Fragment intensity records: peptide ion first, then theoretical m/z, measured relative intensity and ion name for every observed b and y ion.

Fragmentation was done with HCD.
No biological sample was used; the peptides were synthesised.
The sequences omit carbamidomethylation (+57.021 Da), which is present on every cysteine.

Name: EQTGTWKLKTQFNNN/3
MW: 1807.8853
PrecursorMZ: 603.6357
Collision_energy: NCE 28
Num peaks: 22
133.061 100 y1
247.104 33 y2
258.108 26 b2
361.147 7 y3
489.754 5 y8(2+)
508.215 5 y4
536.793 11 b9(2+)
553.801 3 y9(2+)
587.317 5 b10(2+)
646.841 5 y10(2+)
651.346 6 b11(2+)
697.365 6 y11(2+)
724.880 7 b12(2+)
725.875 20 y12(2+)
776.399 74 y13(2+)
781.902 13 b13(2+)
831.400 11 b7
838.923 23 b14(2+)
840.429 9 y14(2+)
865.416 5 y7
944.484 8 b8
978.500 40 y8

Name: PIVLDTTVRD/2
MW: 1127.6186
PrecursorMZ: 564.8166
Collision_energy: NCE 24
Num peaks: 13
134.045 10 y1
211.144 67 b2
290.146 4 y2
310.213 37 b3
389.214 2 y3
423.297 9 b4
490.262 5 y4
538.324 11 b5
591.310 14 y5
706.337 35 y6
819.421 53 y7
918.489 100 y8
1031.573 7 y9

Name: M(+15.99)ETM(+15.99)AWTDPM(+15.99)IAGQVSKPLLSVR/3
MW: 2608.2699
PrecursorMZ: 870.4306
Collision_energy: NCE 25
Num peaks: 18
277.085 32 b2
378.133 20 b3
525.168 12 b4
592.362 10 y11(2+)
596.205 26 b5
627.880 11 y12(2+)
684.422 18 y13(2+)
684.440 18 y6
782.285 15 b6
806.466 91 y15(2+)
883.332 5 b7
899.567 13 y8
914.503 100 y17(2+)
998.359 8 b8
1007.543 83 y18(2+)
1043.062 54 y19(2+)
1116.579 28 y20(2+)
1167.103 25 y21(2+)

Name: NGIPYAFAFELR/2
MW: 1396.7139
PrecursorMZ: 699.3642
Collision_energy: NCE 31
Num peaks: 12
172.072 28 b2
175.119 10 y1
285.156 32 b3
288.203 6 y2
417.246 2 y3
557.290 10 y9(2+)
564.314 3 y4
635.351 6 y5
782.420 8 y6
853.457 14 y7
1016.520 8 y8
1113.573 100 y9

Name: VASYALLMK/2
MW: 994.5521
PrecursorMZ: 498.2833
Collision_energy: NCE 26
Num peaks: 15
147.113 3 y1
171.113 37 b2
258.145 5 b3
278.153 5 y2
369.715 1 y6(2+)
391.237 6 y3
413.231 2 y7(2+)
448.749 1 y8(2+)
504.321 6 y4
575.359 17 y5
605.329 1 b6
718.413 1 b7
738.422 14 y6
825.454 100 y7
896.491 40 y8

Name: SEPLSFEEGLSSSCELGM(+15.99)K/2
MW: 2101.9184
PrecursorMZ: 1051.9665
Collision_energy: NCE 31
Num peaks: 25
147.113 13 y1
217.082 29 b2
294.148 10 y2
314.135 41 b3
351.170 54 y3
427.219 27 b4
464.254 24 y4
514.251 15 b5
593.296 13 y5
661.319 4 b6
753.327 13 y6
790.362 10 b7
840.359 22 y7
919.404 5 b8
927.391 41 y8
943.929 100 y17(2+)
976.426 5 b9
1014.423 98 y9
1089.510 4 b10
1127.507 22 y10
1184.529 68 y11
1313.571 45 y12
1442.614 31 y13
1589.682 20 y14
1676.714 17 y15